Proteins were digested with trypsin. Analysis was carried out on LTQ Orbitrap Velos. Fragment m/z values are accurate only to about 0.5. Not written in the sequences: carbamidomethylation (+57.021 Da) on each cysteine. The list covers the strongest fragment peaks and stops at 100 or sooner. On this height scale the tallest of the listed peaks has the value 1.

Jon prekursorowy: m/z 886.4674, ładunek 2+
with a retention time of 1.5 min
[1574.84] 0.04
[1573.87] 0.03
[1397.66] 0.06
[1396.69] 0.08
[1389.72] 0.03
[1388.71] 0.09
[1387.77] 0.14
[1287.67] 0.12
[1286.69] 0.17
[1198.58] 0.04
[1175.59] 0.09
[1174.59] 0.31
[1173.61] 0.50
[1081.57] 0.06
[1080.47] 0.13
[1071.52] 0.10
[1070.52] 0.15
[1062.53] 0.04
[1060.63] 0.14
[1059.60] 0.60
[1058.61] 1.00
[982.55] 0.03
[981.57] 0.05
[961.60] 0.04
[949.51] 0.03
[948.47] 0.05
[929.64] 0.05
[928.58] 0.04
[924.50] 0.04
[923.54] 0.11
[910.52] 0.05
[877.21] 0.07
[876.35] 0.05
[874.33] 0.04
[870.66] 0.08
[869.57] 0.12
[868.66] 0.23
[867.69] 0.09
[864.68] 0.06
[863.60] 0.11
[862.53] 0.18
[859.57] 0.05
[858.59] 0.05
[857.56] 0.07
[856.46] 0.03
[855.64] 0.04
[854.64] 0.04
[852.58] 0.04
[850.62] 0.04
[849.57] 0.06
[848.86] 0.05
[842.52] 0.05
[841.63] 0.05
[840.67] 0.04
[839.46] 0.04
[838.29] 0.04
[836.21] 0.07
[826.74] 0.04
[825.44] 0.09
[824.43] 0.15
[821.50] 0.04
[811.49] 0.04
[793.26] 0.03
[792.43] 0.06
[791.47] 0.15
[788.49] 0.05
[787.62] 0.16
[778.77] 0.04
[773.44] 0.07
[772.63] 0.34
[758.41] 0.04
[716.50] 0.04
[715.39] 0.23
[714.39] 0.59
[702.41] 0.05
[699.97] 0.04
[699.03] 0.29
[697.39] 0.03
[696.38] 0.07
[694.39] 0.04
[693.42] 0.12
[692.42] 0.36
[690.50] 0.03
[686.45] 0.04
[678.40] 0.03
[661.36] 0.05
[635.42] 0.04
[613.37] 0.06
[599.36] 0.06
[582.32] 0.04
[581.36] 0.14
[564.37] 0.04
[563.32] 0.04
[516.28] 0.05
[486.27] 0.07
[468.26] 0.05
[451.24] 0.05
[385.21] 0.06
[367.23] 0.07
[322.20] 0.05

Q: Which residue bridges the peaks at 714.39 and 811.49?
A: They sit 97.10 apart, and that matches proline (P) (residue mass 97.05).

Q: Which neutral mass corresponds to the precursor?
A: Multiplying (m/z − 1.00728) by 2 gives a neutral mass of 1770.920 Da.

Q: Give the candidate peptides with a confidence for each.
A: TPWTLDPVAVGALEFR
Conf.: secure, 99%
Competing matches: none

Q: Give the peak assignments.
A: {"1058.61": "y10", "1059.60": "y10 isotope", "714.39": "b6", "1173.61": "y11", "692.42": "y6", "1174.59": "y11 isotope", "715.39": "b6 isotope", "862.53": "y8", "1286.69": "y12", "787.62": "y14 2+", "791.47": "y7", "1387.77": "y13", "581.36": "b5-H2O", "1080.47": "b10", "1287.67": "y12 isotope", "693.42": "y6 isotope", "863.60": "y8 isotope", "1388.71": "y13 isotope", "367.23": "b3-H2O", "696.38": "b6-H2O", "486.27": "b4", "385.21": "b3", "1081.57": "b10 isotope", "599.36": "b5", "792.43": "y7 isotope", "981.57": "b9", "468.26": "b4-H2O", "451.24": "y3", "910.52": "b8", "322.20": "y2", "564.37": "y4", "635.42": "y5", "811.49": "b7", "686.45": "a6", "961.60": "y9", "1062.53": "b10-H2O", "1574.84": "y14 isotope", "1573.87": "y14", "982.55": "b9 isotope", "697.39": "b6-H2O isotope"}